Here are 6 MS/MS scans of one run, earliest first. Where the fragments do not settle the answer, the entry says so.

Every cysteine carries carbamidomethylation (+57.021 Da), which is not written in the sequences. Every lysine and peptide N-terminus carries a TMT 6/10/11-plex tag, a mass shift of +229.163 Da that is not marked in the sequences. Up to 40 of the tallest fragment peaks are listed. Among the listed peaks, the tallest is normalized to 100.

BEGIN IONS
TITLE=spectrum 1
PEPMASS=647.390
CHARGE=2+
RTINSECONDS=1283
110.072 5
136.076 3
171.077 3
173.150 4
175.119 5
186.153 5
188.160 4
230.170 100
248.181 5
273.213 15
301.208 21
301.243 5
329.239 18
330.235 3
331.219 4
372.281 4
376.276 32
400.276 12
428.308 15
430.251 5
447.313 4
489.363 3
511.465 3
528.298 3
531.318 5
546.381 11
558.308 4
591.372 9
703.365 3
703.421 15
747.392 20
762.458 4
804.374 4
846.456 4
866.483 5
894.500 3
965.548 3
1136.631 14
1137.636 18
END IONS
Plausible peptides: {"VVYPTEK": "more likely than not, 65%"}
Neutral mass: 1292.765 Da
Peak labels:
ion	m/z
y1+	376.276
y4+	703.421
y5+	866.483
y6+	965.548
b1+	329.239
b2+	428.308
b3+	591.372
a1+	301.243
immonium Y	136.076
cleaved tag	230.170

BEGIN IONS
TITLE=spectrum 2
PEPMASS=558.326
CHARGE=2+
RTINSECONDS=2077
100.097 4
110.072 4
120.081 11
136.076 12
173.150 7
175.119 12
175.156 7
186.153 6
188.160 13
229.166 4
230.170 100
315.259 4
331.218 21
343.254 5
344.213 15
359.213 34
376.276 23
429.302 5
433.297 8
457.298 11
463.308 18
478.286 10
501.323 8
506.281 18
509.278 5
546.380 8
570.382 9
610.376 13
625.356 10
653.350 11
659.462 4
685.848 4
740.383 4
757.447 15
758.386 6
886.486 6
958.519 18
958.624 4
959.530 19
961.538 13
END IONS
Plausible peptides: unknown
Neutral mass: 1114.637 Da

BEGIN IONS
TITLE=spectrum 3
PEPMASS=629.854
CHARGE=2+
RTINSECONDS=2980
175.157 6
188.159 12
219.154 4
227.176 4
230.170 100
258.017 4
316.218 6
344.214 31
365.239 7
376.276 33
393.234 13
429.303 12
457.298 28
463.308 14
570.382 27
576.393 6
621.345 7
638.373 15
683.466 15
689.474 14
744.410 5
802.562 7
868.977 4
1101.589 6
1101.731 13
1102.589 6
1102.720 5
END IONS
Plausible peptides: no peptide assigned
Neutral mass: 1257.693 Da

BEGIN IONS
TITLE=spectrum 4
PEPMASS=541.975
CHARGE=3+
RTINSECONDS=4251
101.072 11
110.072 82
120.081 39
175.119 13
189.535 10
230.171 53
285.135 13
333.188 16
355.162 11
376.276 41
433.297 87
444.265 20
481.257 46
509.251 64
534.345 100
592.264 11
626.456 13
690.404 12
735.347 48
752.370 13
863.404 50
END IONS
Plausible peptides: none found
Neutral mass: 1622.903 Da

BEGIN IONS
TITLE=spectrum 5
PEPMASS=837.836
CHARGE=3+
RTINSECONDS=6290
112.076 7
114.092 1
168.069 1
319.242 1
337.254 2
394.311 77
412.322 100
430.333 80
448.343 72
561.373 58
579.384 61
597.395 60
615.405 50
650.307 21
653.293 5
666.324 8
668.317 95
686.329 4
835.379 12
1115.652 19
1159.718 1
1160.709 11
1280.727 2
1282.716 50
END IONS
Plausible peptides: no reliable match
Neutral mass: 2510.486 Da

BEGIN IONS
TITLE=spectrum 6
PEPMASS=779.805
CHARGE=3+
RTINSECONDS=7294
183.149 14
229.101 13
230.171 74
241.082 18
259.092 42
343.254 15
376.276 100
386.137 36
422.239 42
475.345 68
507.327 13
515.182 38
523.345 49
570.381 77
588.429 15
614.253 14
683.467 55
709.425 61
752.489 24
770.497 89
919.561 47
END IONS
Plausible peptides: no confident match
Neutral mass: 2336.393 Da

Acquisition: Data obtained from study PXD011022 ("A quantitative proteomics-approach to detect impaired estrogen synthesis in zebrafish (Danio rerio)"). Source organism: Danio rerio. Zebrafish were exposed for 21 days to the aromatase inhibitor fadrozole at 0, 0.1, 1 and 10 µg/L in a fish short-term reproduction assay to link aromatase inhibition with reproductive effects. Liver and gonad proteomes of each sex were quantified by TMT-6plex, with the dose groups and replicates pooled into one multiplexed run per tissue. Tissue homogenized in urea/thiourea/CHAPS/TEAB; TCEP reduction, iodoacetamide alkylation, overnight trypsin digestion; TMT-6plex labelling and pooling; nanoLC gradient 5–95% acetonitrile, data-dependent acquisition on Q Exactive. Recorded for this sample: material: testis; time: 21 days exposure. Proteolytic enzyme: trypsin. The measurements were made on Q Exactive.